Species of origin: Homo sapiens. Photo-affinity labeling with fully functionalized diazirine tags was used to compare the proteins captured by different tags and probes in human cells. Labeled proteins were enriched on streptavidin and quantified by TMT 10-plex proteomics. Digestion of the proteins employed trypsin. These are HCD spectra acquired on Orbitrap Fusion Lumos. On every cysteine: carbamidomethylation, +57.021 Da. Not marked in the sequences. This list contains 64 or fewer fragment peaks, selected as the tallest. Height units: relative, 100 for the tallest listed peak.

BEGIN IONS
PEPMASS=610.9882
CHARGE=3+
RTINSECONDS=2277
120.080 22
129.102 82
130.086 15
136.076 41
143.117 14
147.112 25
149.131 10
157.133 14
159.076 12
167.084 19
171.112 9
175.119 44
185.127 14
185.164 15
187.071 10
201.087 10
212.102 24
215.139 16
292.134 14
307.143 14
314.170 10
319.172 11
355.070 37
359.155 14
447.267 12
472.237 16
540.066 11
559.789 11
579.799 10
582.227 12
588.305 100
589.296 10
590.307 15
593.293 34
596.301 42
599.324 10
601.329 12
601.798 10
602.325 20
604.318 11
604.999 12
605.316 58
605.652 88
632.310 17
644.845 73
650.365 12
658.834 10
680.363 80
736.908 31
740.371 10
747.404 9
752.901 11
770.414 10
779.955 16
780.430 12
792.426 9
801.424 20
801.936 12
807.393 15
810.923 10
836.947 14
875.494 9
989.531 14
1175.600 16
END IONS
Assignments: {"y11 2+": 588.305, "parent-NH3 3+ iso1": 605.652, "y13 2+": 680.363, "y12 2+": 644.845, "parent-NH3 3+": 605.316, "y1": 175.119, "y14 2+": 736.908, "b3-H2O": 212.102, "y15 2+": 801.424, "y11": 1175.600, "b5": 472.237, "internal LA": 185.127, "b4": 359.155, "internal LA-CO": 157.133, "y16 2+": 836.947, "y9": 989.531, "internal LG-CO": 143.117, "b2": 159.076, "y4": 447.267, "y3": 319.172, "y10 2+": 559.789, "internal AE": 201.087, "y11-NH3 2+": 579.799, "internal GE": 187.071, "internal AEL": 314.170, "y15-H2O 2+": 792.426, "y8": 875.494, "internal LG": 171.112}
Proposed sequence: ASAELALGENSEVLKSGR
Posterior probability: 0.99
Elemental formula: C76H131N23O29
Calculated monoisotopic mass: 1829.9483 Da
Share of listed intensity explained: 53%
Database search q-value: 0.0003
Source protein: Aspartate aminotransferase, mitochondrial (GOT2, P00505)
Residues: 108-125
Taxon: Homo sapiens